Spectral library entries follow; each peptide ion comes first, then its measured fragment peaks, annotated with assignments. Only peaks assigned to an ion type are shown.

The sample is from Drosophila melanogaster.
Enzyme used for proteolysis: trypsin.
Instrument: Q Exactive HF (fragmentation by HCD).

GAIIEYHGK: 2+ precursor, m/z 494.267
859.467 [17] y7
746.382 [224] y6
633.302 [189] y5
615.288 [64] y5-H2O
543.255 [21] int IEYH
504.258 [111] y4
430.239 [19] y7^2
430.174 [30] int EYH
341.193 [135] y3
301.130 [26] int YH
242.150 [146] b3
227.175 [20] int II
204.134 [33] y2
199.180 [83] int II-CO
147.113 [92] y1
136.076 [58] imm Y
130.086 [66] y1-NH3
129.102 [98] y1-H2O
129.066 [29] b2
110.072 [141] imm H
101.071 [78] a2
86.097 [1000] imm L/I
84.081 [91] imm K-NH3
Certainty: firm

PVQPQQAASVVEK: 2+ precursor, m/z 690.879
1056.573 [1000] y10
942.500 [44] y9-NH3
831.451 [65] y8
703.399 [148] y7
632.365 [200] y6
583.813 [340] y11-H2O^2
561.329 [125] y5
528.789 [144] y10^2
496.253 [58] int PQQAA
425.217 [49] int PQQA
375.222 [134] y3
354.176 [137] int QPQ
325.187 [654] b3
307.178 [56] b3-H2O
276.155 [54] y2
258.146 [119] y2-H2O
228.134 [61] int VQ
226.120 [126] int QP
197.129 [498] b2
169.134 [575] a2
147.113 [373] y1
130.087 [223] y1-NH3
129.103 [367] y1-H2O
101.071 [410] imm Q
Certainty: firm